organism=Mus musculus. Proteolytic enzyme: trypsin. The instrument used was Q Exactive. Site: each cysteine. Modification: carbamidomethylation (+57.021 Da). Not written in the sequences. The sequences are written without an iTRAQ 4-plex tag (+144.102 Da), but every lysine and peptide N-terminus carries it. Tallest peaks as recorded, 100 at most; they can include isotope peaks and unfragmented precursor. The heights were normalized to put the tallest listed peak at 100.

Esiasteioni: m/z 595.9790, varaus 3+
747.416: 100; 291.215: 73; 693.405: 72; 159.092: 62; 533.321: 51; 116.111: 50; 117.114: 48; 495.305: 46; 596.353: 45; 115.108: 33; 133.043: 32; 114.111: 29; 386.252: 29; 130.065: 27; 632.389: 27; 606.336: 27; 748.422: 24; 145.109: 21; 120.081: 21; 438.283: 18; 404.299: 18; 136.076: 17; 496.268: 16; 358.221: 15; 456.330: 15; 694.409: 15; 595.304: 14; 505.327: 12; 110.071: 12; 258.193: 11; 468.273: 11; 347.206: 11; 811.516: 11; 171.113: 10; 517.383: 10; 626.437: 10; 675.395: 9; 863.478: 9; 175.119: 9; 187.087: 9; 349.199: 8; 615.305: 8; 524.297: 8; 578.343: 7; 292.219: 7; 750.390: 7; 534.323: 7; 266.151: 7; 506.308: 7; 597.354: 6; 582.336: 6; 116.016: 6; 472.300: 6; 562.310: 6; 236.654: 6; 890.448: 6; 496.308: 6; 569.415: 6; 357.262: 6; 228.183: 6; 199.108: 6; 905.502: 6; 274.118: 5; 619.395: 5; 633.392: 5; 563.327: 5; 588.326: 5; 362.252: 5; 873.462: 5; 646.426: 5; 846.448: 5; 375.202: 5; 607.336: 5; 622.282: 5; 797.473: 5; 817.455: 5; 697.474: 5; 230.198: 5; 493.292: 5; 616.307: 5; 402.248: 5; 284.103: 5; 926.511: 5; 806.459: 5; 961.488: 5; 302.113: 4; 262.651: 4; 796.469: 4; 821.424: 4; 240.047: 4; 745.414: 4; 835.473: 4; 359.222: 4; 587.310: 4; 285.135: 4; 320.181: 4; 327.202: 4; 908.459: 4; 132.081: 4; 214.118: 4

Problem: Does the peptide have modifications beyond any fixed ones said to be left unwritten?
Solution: No, none.

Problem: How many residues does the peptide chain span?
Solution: 12 residues long.

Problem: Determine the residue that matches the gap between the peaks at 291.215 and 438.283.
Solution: They sit 147.068 apart, and that matches phenylalanine (F) (residue mass 147.068).

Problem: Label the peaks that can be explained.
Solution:
  747.416 b5
  291.215 y1
  693.405 y5
  159.092 immonium W
  533.321 b3
  116.111 tag reporter
  117.114 tag reporter
  495.305 y3
  115.108 tag reporter
  133.043 immonium C(cam)
  114.111 tag reporter
  386.252 b2
  632.389 b4
  748.422 b5 M+1
  145.109 intact tag
  120.081 immonium F
  438.283 y2
  694.409 y5 M+1
  505.327 a3
  258.193 b1
  347.206 y5++
  171.113 int PT-CO
  675.395 y5-H2O
  578.343 y4-H2O
  292.219 y1 M+1
  534.323 b3 M+1
  496.308 y3 M+1
  199.108 int PT
  274.118 int DW-CO
  633.392 b4 M+1
  375.202 int QFV
  230.198 a1
  302.113 int DW

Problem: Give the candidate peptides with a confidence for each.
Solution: IQFVDWCPTGFK
Confidence: firm
Alternatives: none found